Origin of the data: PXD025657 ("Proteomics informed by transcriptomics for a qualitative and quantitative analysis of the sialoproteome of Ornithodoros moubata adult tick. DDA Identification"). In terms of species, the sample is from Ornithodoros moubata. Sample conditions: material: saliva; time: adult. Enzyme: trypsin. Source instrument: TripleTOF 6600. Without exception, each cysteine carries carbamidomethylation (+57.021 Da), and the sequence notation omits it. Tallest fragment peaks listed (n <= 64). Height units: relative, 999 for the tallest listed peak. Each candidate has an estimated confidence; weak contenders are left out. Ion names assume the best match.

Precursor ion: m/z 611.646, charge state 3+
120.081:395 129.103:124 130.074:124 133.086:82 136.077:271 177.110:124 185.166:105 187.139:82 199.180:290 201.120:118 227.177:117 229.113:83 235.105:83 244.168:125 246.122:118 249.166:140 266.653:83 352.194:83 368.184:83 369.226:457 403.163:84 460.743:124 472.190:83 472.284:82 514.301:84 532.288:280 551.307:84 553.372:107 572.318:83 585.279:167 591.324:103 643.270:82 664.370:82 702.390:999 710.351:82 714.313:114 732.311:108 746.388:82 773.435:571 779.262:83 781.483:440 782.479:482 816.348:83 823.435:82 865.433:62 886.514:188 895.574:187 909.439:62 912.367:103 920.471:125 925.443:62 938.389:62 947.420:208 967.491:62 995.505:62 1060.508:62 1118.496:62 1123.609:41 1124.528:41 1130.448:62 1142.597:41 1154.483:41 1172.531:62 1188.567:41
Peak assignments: y6 = 702.39, y7 = 773.44, y3 = 369.23, y4 = 532.29, imm. Y = 136.08, b8 = 947.42, y8 = 886.51, b5-H2O = 585.28, b6-H2O = 714.31, b6 = 732.31, y10^2 = 551.31, b3 = 403.16, y3-NH3 = 352.19, b4-H2O = 472.19, b9 = 1060.51, b11 = 1188.57
Possible peptides:
1) CLESIETNLAGLYPPR (confident)
Modifications: only the fixed ones | Molecular formula: C80H129N21O26S | Theoretical neutral mass: 1831.9138 Da | Share of listed intensity explained: 41% | Bonds covered: 8 of 15 | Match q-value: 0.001 | Order not shown by the fragments: C1-E3, S4-E6, T7-N8, P14-R16